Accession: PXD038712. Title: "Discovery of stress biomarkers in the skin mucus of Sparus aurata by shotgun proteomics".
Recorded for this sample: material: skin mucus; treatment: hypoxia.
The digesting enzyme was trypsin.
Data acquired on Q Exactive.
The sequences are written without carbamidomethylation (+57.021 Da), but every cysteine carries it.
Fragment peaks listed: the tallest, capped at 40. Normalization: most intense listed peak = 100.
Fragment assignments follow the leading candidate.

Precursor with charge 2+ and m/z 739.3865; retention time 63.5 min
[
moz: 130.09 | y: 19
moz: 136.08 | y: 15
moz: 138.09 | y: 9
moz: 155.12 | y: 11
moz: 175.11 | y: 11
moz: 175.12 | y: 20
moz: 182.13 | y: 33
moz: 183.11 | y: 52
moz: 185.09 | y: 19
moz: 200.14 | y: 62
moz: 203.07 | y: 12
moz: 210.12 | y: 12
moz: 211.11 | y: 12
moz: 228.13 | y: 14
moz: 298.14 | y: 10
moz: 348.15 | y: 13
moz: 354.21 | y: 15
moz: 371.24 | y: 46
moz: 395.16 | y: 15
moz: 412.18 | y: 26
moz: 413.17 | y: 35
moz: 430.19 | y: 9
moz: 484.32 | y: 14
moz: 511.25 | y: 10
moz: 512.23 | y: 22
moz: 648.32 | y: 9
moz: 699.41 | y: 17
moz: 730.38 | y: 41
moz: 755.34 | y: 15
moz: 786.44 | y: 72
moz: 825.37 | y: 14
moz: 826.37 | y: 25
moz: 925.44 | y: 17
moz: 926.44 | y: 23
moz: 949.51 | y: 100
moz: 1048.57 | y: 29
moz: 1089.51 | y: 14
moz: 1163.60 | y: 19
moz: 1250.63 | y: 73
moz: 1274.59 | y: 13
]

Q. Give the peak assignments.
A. 175.12: y1, 371.24: y3, 484.32: y4, 699.41: y6, 786.44: y7, 949.51: y8, 1048.57: y9, 1163.60: y10, 1250.63: y11, 228.13: b2, 430.19: b4, 354.21: y3-NH3, 210.12: b2-H2O, 211.11: b2-NH3, 298.14: b3-NH3, 412.18: b4-H2O, 413.17: b4-NH3, 511.25: b5-H2O, 512.23: b5-NH3, 200.14: a2, 730.38: parent-H2O++, 203.07: SD internal, 136.08: Y immonium

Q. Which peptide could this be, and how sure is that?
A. QVSDVYSNTLPVR
Chance of being right: 99%

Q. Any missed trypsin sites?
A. None present.

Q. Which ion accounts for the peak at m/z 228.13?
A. The signal at m/z 228.13 corresponds to b2, namely the first 2 residues (QV), charge 1+.

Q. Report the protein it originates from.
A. BAR/IMD domain-containing adapter protein 2 (BAIAP2, A0A671Z0D5), residues 355 to 367.

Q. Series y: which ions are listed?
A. y1, y3, y4, y6, y7, y8, y9, y10 and y11.